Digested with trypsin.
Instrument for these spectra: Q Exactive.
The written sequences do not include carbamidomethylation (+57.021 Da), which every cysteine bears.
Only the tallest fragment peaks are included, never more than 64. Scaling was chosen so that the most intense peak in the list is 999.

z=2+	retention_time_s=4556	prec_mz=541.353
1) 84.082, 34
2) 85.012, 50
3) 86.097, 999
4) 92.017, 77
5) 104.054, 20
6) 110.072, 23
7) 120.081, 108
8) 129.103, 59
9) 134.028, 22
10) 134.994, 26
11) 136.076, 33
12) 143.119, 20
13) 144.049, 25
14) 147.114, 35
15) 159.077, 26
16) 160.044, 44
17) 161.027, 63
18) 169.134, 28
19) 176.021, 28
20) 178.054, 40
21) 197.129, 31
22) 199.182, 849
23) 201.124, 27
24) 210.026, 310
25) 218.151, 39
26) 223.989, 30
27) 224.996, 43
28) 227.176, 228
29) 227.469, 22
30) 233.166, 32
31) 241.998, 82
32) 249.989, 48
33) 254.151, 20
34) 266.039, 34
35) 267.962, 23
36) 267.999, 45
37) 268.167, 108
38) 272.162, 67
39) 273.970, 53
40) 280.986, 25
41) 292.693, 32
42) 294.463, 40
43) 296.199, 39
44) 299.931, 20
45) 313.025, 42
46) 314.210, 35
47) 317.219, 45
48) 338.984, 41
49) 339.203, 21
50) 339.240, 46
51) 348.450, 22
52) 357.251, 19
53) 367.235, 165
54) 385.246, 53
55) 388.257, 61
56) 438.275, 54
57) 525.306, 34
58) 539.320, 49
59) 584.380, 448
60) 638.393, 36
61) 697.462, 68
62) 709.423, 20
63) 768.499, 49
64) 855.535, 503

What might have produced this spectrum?
- LISAIPVAVAK (secure)

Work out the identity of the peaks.
K-NH3 immonium	84.08
L/I immonium	86.10
y1-H2O	129.10
y1	147.11
int(SA)	159.08
int(PV-CO)	169.13
int(PV)	197.13
a2	199.18
y2-NH3	201.12
y2	218.15
b2	227.18
int(ISA-H2O)	254.15
int(PVA)	268.17
int(ISA)	272.16
y6^2+	292.69
b3-H2O	296.20
b3	314.21
y3	317.22
a4	357.25
b4-H2O	367.24
b4	385.25
y4	388.26
int(PVAVA)	438.28
y6	584.38
y7	697.46
y8	768.50
y9	855.54

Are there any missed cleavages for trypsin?
Missed cleavages: none.

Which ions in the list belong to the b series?
b2, b3 and b4.

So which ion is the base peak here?
m/z 86.097 corresponds to L/I immonium, i.e. the immonium ion of leucine or isoleucine.

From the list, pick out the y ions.
y1, y2, y3, y4, y6, y7, y8 and y9.